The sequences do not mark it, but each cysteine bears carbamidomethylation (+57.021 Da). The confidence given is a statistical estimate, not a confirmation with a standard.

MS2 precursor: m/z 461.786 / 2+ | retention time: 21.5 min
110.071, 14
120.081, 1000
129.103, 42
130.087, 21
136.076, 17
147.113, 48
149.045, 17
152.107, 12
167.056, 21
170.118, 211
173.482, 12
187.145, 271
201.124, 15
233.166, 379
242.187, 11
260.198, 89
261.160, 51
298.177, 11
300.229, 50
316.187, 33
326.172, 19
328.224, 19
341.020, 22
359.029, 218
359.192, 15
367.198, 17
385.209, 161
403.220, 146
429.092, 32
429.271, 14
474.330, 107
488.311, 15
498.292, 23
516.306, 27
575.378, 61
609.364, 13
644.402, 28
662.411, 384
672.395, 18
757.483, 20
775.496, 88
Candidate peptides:
- FLSTK[hydroxyisobutyryl]LK - probable, 90%
Mods: hydroxyisobutyrylation on K5; Molecular formula: C44H75N9O12; Calculated mass: 921.5535 Da; Share of listed intensity explained: 74%; Backbone bonds with an ion: 6 of 6; Protein match: Apoptosis inhibitor 5 (Api5, O35841); Position in protein: 154-160; Neutral mass: 921.557 Da; Order not fixed by the main ion series: none
Explained peaks: imm. F (120.081), y1-18 (129.103), y1-17 (130.087), y1 (147.113), LS internal (201.124), a2 (233.166), y2-18 (242.187), y2 (260.198), b2 (261.160), TK[hydroxyisobutyryl]-18 internal (298.177), K[hydroxyisobutyryl]L-28 internal (300.229), TK[hydroxyisobutyryl] internal (316.187), K[hydroxyisobutyryl]L internal (328.224), STK[hydroxyisobutyryl]-18 internal (385.209), STK[hydroxyisobutyryl] internal (403.220), TK[hydroxyisobutyryl]L internal (429.271), y3 (474.330), LSTK[hydroxyisobutyryl] internal (516.306), y4 (575.378), y5-18 (644.402), y5 (662.411), y6-18 (757.483), y6 (775.496)

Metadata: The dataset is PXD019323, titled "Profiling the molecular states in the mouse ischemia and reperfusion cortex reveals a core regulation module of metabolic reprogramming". organism=Mus musculus. The study examines how lactate accumulating during the ischemia stage of ischemic stroke affects brain injury through protein lysine lactylation. Label-free proteome and lactylproteome profiling compared mouse ischemic cortex from sham mice, mice after 6 h ischemia, and mice after 1.5 h ischemia plus 24 h reperfusion, with three replicates per group. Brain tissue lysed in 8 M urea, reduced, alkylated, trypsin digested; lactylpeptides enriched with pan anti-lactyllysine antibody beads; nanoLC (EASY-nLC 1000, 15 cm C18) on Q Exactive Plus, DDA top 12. Cleavage enzyme: trypsin. Measured on Q Exactive Plus (HCD).